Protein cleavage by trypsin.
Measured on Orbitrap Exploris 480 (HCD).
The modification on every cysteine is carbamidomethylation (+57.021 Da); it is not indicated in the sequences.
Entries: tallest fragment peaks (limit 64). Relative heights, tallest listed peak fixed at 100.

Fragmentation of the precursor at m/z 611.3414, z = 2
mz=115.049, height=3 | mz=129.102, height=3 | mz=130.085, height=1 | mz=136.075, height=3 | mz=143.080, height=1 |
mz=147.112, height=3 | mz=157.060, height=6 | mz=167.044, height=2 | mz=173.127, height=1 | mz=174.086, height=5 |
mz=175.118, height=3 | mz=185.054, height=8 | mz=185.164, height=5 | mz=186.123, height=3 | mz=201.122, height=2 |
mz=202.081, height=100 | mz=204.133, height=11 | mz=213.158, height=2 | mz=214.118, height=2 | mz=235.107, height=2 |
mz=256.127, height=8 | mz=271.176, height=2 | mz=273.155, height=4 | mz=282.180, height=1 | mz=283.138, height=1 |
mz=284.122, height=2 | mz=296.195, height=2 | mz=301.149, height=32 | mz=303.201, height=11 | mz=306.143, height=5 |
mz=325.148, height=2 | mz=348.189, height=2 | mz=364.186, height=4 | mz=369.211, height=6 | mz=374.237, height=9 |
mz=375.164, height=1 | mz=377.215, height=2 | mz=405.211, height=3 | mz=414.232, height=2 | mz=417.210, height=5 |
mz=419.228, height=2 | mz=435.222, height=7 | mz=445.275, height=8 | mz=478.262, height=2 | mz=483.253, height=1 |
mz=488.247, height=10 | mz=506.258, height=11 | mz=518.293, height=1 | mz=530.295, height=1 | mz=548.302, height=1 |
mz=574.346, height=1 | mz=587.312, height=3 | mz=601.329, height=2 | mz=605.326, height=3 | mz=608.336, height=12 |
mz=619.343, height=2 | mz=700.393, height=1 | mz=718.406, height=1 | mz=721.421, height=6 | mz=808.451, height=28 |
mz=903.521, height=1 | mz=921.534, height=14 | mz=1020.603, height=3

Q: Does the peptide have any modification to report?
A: No modification to report.

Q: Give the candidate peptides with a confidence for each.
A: {"SNVISIYAAVGK": 0.99}

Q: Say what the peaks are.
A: y1-H2O (129.102) | y1-NH3 (130.085) | immonium Y (136.075) | internal AA (143.080) | y1 (147.112) | internal IS-CO (173.127) | a2 (174.086) | b2-NH3 (185.054) | internal VI-CO (185.164) | y2-H2O (186.123) | internal IS (201.122) | b2 (202.081) | y2 (204.133) | internal VI (213.158) | internal NV (214.118) | internal YA (235.107) | a3 (273.155) | b3-H2O (283.138) | b3-NH3 (284.122) | b3 (301.149) | y3 (303.201) | internal YAA (306.143) | internal IYA (348.189) | internal SIY (364.186) | y4 (374.237) | internal YAAV (405.211) | b4 (414.232) | internal IYAA (419.228) | internal SIYA (435.222) | y5 (445.275) | b5-H2O (483.253) | y6 (608.336) | y7 (721.421) | y8 (808.451) | y9-H2O (903.521) | y9 (921.534) | y10 (1020.603)

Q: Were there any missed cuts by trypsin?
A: Zero missed sites.

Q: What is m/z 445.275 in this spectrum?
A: Ion y5 is the peak at m/z 445.275: the last 5 residues (AAVGK), charge 1+.

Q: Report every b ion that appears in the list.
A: b2, b3 and b4.

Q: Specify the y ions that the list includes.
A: y1, y2, y3, y4, y5, y6, y7, y8, y9 and y10.